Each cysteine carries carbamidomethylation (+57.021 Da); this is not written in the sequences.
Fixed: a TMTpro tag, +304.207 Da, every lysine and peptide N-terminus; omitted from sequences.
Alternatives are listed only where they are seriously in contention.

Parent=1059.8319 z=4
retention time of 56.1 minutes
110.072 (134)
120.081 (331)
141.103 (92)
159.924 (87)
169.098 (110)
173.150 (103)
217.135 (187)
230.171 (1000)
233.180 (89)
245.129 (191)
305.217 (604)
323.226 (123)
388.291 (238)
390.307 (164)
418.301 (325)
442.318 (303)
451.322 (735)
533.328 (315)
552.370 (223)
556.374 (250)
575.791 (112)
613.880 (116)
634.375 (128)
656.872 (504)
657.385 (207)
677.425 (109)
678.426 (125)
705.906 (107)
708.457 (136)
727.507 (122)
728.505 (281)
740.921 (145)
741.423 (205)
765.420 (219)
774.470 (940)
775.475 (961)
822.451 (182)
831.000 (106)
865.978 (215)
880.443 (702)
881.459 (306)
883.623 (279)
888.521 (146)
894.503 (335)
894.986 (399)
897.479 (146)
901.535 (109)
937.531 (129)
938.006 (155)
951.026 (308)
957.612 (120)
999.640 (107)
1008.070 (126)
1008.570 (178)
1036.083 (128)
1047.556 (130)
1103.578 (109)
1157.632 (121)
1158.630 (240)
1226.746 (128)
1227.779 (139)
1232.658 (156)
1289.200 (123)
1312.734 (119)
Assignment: LDTMDKPAYSGLLGFEDNFSSLDLDKK
Match probability: 99%
Modifications: only the fixed ones
Elemental formula: C166[13C]28H307N35[15N]8O58S
Calculated monoisotopic mass: 4235.2818 Da
Explained intensity: 43%
Cleavages seen: 16 of 26
From protein: Inositol polyphosphate 5-phosphatase OCRL (Ocrl, Q6NVF0)
Residues: 136-162
Precursor neutral mass: 4235.298 Da
Order not shown by the fragments: P7-A8, G11-L12, L13-G14, F15-N18, F19-L22, L24-D25
Ion assignments: 451.322: y1 | 883.623: y2 | 442.318: y2^2 | 556.374: y4^2 | 1226.746: y5 | 613.880: y5^2 | 831.000: y9^2 | 418.301: b1 | 533.328: b2 | 634.375: b3 | 765.420: b4 | 880.443: b5 | 1312.734: b6 | 656.872: b6^2 | 740.921: b8^2 | 822.451: b9^2 | 865.978: b10^2 | 951.026: b12^2 | 1036.083: b14^2 | 1103.578: y14-NH3^2 | 390.307: a1 | 120.081: imm F | 305.217: cleaved tag | 741.423: b8^2 isotope

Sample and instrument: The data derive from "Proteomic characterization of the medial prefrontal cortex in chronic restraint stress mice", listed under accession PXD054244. The sample under study is from Mus musculus. The sample: material: medial prefrontal cortex. Digested with trypsin. The spectra were recorded on Orbitrap Fusion Lumos.